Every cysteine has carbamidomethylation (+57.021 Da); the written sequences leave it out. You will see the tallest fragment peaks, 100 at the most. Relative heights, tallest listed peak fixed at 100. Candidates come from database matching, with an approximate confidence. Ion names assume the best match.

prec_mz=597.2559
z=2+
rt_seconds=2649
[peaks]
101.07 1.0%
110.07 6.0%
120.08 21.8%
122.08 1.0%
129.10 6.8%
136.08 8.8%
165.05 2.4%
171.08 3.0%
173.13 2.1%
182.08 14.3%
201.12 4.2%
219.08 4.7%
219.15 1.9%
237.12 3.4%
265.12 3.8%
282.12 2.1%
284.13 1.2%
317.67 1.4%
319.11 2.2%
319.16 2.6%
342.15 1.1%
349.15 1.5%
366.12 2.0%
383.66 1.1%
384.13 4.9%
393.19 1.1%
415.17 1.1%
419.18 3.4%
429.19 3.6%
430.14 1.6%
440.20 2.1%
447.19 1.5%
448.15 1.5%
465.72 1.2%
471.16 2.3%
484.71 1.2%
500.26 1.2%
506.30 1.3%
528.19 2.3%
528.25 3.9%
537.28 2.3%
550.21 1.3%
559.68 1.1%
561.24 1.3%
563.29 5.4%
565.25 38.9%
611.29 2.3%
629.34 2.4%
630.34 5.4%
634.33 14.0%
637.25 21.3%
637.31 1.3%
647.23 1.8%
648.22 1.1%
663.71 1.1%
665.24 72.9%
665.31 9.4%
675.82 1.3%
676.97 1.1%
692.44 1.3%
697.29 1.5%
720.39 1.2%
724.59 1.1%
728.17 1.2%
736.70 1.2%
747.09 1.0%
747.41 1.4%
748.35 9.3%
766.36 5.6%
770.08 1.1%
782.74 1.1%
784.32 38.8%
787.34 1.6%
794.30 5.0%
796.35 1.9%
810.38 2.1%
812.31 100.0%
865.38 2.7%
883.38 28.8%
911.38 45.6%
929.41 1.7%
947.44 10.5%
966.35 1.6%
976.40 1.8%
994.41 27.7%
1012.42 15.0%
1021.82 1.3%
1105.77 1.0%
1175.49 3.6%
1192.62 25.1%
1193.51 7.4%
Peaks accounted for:
y1 +Y 182.08
y7 810.38
y8 +H 947.44
b3 +DMH 384.13
b4 +S 471.16
b5 +G 528.19
b6 +H 665.24
b7 +F 812.31
b8 +V 911.38
y2-H2O 265.12
b3-H2O 366.12
b6-H2O 647.23
b7-H2O 794.30
b8-H2O^2 447.19
b9-H2O 994.41
a2 219.08
a6 637.25
a7 784.32
a8 883.38
VT-CO internal 173.13
VT internal 201.12
HSG internal 282.12
GHF internal 342.15
HSGH internal 419.18
SGHF internal 429.19
immonium H 110.07
immonium F 120.08
immonium Y 136.08
Best candidate: DMHSGHFVTY - 0.99
Mass error: +0.1 ppm | Intensity explained: 66% | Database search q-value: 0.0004 | Protein match: Ubiquitin carboxyl-terminal hydrolase 30 (USP30, Q70CQ3) | Residues: 447-456 | Residues the ladder does not order: D1-M2

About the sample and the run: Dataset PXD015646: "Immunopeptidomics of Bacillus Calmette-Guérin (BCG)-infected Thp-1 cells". Conditions of this sample: organism: Homo sapiens infected with Mycobacterium bovis BCG; strain: THP-1; material: macrophage-like cells (PMA-differentiated); treatment: infection with BCG-GFP; extract: HLA class I-bound peptides (W6/32 immunoprecipitation); fraction: pooled odd HPLC fractions. No digest: the peptides were measured without adding a protease. Instrument used: Orbitrap Fusion Lumos.